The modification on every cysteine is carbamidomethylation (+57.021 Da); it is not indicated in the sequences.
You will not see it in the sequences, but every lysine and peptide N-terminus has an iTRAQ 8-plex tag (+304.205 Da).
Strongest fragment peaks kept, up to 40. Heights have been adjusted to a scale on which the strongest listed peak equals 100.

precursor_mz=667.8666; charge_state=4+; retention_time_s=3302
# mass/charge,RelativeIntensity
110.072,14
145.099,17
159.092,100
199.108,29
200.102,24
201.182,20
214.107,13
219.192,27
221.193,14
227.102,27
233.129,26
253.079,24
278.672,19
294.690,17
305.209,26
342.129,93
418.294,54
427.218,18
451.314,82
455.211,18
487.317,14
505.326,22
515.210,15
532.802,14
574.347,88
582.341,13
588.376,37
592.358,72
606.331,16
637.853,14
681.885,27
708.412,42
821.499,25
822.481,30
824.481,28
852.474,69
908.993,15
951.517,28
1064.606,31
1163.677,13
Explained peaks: y(1)+ (451.314), y(2)+ (588.376), y(2)++ (294.690), y(4)+ (822.481), y(5)+ (951.517), y(6)+ (1064.606), y(6)++ (532.802), y(7)+ (1163.677), y(7)++ (582.341), y(9)++ (681.885), y(13)++ (908.993), y(13)+++ (606.331), b(1)+ (418.294), b(2)+ (505.326), b(3)+ (592.358), b(5)+ (852.474), y(8)-NH3++ (637.853), b(2)-H2O+ (487.317), b(3)-H2O+ (574.347), a(5)+ (824.481), internal PE-CO (199.108), internal AQ (200.102), internal PE (227.102), internal PED (342.129), internal PEDI (455.211), immonium H (110.072), intact tag (305.209)
Candidate: LSSPYPEDIAQVIESFHK
Estimated probability: 99%
Mods: only the fixed ones; Chemical formula: C108[13C]14H190N28[15N]2O36; Calculated mass: 2667.4369 Da; Error: +0.1 ppm; Share of listed intensity explained: 72%; Backbone bonds with an ion: 11 of 17; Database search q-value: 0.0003; Neutral mass: 2667.437 Da; Order not fixed by the main ion series: P4-Y5, P6-I9, A10-Q11, S15-F16

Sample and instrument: The sample was taken from Penaeus vannamei. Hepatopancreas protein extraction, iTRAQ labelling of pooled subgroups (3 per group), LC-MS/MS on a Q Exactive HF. Sample details: material: hepatopancreas; treatment: white spot syndrome virus infection; time: 12 h post infection. The sample was digested using trypsin. MS instrument: Q Exactive HF.